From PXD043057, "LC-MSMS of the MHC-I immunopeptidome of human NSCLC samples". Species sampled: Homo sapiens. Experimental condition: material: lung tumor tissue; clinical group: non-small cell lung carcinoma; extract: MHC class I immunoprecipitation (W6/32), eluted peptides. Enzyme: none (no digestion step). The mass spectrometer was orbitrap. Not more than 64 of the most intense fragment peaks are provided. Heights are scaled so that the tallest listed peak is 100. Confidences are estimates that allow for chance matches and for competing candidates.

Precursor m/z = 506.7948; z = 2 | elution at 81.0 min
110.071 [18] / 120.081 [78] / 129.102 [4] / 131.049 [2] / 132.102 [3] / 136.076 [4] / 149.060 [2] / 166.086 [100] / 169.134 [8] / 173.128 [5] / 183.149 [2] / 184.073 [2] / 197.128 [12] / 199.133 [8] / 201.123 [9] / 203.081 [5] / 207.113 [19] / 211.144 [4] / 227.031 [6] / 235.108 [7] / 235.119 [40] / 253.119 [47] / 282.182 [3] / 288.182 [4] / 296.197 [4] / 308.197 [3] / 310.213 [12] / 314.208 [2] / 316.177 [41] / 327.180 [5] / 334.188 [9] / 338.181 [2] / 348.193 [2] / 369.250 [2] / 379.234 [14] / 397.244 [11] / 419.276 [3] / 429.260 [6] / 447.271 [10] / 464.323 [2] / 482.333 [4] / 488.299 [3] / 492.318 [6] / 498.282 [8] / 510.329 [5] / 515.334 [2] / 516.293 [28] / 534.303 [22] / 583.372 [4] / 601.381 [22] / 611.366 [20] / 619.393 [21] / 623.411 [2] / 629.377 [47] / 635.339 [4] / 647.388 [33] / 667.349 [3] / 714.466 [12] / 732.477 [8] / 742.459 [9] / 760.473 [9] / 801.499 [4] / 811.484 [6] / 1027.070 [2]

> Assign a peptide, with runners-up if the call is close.
1) HPVLSLLSF	firm

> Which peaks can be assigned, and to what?
  110.071 imm(H)
  120.081 imm(F)
  166.086 y1
  169.134 int PV-CO
  173.128 int LS-CO
  197.128 int PV
  201.123 int LS
  235.108 y2-H2O
  235.119 b2
  253.119 y2
  296.197 int LSL-H2O
  310.213 int PVL
  314.208 int LSL
  316.177 b3-H2O
  334.188 b3
  348.193 y3-H2O
  397.244 int PVLS
  419.276 a4
  429.260 b4-H2O
  447.271 b4
  498.282 p-NH3++
  510.329 int PVLSL
  516.293 b5-H2O
  534.303 b5
  619.393 a6
  623.411 int PVLSLL
  629.377 b6-H2O
  647.388 b6
  732.477 a7
  742.459 b7-H2O
  760.473 b7

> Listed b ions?
b2, b3, b4, b5, b6 and b7.

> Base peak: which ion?
m/z 166.086 represents y1, namely the last residue (F), charge 1+.

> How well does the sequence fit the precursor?
Referenced to the computed m/z of 506.7949, the error is -0.3 ppm.

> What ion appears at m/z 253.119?
m/z 253.119 is due to y2, that is, the last 2 residues (SF), charge 1+.